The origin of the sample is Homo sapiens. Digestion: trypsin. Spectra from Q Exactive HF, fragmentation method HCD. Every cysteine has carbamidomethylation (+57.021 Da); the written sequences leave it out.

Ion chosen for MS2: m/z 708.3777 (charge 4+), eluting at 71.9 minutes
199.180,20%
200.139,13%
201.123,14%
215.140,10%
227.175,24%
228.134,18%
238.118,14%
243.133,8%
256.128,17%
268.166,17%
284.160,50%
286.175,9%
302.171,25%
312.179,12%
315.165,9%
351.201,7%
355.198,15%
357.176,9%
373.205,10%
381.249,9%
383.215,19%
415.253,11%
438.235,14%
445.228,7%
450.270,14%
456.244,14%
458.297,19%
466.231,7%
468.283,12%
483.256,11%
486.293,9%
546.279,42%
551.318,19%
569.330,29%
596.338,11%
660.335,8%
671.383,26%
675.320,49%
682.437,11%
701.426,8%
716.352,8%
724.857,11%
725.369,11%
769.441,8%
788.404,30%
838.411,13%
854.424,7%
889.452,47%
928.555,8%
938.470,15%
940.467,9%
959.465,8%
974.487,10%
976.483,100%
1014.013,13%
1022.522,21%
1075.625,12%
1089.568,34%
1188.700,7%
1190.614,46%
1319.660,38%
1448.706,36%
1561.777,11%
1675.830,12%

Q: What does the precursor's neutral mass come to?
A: 2829.482 Da, calculated as (m/z − 1.00728) × 4.

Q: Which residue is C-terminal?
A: R = arginine.

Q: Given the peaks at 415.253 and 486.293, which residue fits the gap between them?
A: That is a gap of 71.040, so it matches alanine (A) (residue mass 71.037).

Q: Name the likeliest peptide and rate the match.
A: TSIIATISPASLNLEETLSTLEYAHR [confident]

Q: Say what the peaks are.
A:
ion	m/z
y2+	312.18
y3+	383.22
y4+	546.28
y5+	675.32
y6+	788.40
y7+	889.45
y7++	445.23
y8+	976.48
y9+	1089.57
y10+	1190.61
y11+	1319.66
y11++	660.34
y12+	1448.71
y12++	724.86
y13+	1561.78
y14+	1675.83
y14++	838.41
y16++	938.47
y18++	1022.52
b3+	302.17
b4+	415.25
b5+	486.29
y8-NH3+	959.47
y18-NH3++	1014.01
b3-H2O+	284.16
b5-H2O+	468.28
b6-H2O+	569.33
b8-H2O+	769.44
a5+	458.30
II-CO internal	199.18
LN-CO internal	200.14
SI internal	201.12
TI internal	215.14
II internal	227.18
LN internal	228.13
SPA-H2O internal	238.12
LE internal	243.13
SPA internal	256.13
IAT-H2O internal	268.17
IAT internal	286.18
SLN internal	315.17
NLE internal	357.18
ATIS internal	373.21
PASLN internal	483.26
PASLNL internal	596.34

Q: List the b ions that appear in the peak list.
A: b3, b4 and b5.

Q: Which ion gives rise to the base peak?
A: The signal at m/z 976.483 is annotated y8+: the last 8 residues (STLEYAHR), charge 1+.

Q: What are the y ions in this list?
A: y2, y3, y4, y5, y6, y7, y8, y9, y10, y11, y12, y13, y14, y16 and y18.